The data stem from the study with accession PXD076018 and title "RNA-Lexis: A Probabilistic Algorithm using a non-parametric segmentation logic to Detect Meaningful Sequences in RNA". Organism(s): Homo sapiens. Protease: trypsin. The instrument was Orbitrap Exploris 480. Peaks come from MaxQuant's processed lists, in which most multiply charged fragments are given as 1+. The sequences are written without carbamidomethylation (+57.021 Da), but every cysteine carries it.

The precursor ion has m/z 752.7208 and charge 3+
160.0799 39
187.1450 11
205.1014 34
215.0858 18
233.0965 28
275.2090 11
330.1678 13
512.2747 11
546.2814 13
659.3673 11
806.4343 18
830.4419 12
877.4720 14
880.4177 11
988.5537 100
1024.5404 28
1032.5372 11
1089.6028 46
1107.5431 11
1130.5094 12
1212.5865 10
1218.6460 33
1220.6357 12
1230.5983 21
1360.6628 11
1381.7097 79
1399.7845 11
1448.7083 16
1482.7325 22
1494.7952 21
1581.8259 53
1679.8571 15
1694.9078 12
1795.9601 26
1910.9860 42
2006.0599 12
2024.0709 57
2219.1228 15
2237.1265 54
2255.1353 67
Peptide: MTLDTLSIYETPSMGLLDKK - almost certain
Mass error: -1.0 ppm | Intensity explained: 56% | Backbone bonds with an ion: 11 of 19 | Protein match: Eukaryotic translation initiation factor 3 subunit B (EIF3B, P55884) | Protein positions: 441-460 | Protein's organism: Homo sapiens | Order not shown by the fragments: M1-T2, P12-D18
Labelled peaks: 988.5537 is y9 | 1381.7097 is y12 | 2024.0709 is y18 | 1581.8259 is y14 | 1089.6028 is y10 | 1910.9860 is y17 | 205.1014 is a2 | 1218.6460 is y11 | 233.0965 is b2 | 1795.9601 is y16 | 1494.7952 is y13 | 215.0858 is b2-H2O | 330.1678 is internal TLD | 1694.9078 is y15 | 2006.0599 is y18-H2O | 275.2090 is y2